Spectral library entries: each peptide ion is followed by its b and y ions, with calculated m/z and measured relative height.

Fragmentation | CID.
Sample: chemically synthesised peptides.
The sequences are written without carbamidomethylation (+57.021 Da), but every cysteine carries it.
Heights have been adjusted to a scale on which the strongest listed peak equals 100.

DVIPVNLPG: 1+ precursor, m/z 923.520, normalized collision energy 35
596.340 31 y6
638.351 8 b6
709.424 2 y7
751.435 100 b7
848.488 8 b8

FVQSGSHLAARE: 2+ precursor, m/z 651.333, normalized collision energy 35
247.144 9 b2
304.162 7 y2
348.693 1 y6++
375.199 23 y3
392.209 2 y7++
420.720 2 y8++
428.719 1 b8++
446.236 40 y4
462.235 4 b4
464.238 8 b9++
499.756 2 b10++
519.256 45 b5
528.265 45 y10++
559.320 25 y5
577.807 100 b11++
606.288 6 b6
696.379 23 y6
743.347 11 b7
783.411 17 y7
840.432 36 y8
856.431 21 b8
927.464 82 y9
998.505 9 b10
1055.523 34 y10
1154.591 1 y11

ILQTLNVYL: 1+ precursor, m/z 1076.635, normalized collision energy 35
456.282 2 b4
508.277 1 y4
569.366 7 b5
621.361 2 y5
683.409 8 b6
722.408 3 y6
782.477 100 b7
850.467 4 y7
945.540 49 b8

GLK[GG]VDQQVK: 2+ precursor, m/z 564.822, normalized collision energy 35
246.181 3 y2
314.177 1 b5++
374.240 3 y3
413.251 48 b3
479.769 100 y7++
502.298 13 y4
512.319 18 b4
536.311 9 y8++
617.325 37 y5
627.346 9 b5
716.394 70 y6
755.405 3 b6
883.463 4 b7
958.532 5 y7
982.532 13 b8

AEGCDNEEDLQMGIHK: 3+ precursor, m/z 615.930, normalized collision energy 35
201.087 4 b2
413.734 3 y7++
454.277 1 y4
585.318 2 y5
600.290 1 y10++
657.311 3 y11++
713.376 1 y6
714.825 6 y12++
794.840 6 y13++
823.351 100 y14++
850.338 1 b15++
887.872 2 y15++

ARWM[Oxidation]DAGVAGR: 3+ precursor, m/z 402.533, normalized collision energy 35
175.119 2 y1
201.627 4 y4++
228.146 1 b2
230.137 4 y5++
232.140 10 y2
265.656 1 y6++
281.134 2 b4++
303.178 56 y3
323.169 2 y7++
338.647 4 b5++
374.166 100 b6++
396.687 4 y8++
452.211 53 b8++
459.267 61 y5
487.729 39 b9++
489.727 5 y9++
516.240 1 b10++
530.305 3 y6
561.260 2 b4
567.777 12 y10++
645.331 1 y7
676.287 3 b5
747.324 3 b6
804.346 4 b7

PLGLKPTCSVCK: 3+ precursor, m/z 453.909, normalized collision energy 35
211.144 8 b2
268.166 1 b3
307.143 2 y2
381.250 1 b4
426.191 5 y7++
434.241 1 b8++
490.239 6 y8++
493.244 2 y4
509.345 1 b5
546.781 2 y9++
575.291 100 y10++
631.833 40 y11++
653.275 2 y5
851.375 14 y7

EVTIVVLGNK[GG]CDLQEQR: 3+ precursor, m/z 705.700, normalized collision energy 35
229.118 2 b2
303.178 3 y2
330.166 3 b3
394.698 1 y6++
432.220 5 y3
443.250 4 b4
474.714 5 y7++
542.318 7 b5
560.279 9 y4
584.340 3 b10++
595.783 6 y8++
641.387 6 b6
652.804 23 y9++
664.356 5 b11++
673.363 13 y5
681.315 85 y10++
721.869 1 b12++
737.857 42 y11++
754.471 7 b7
778.411 6 b13++
787.391 100 y12++
788.390 29 y6
811.492 4 b8
836.925 43 y13++
842.440 3 b14++
893.467 9 y14++
906.962 2 b15++
925.535 1 b9
943.991 45 y15++
948.420 4 y7
970.991 3 b16++
993.525 3 y16++
1167.673 1 b10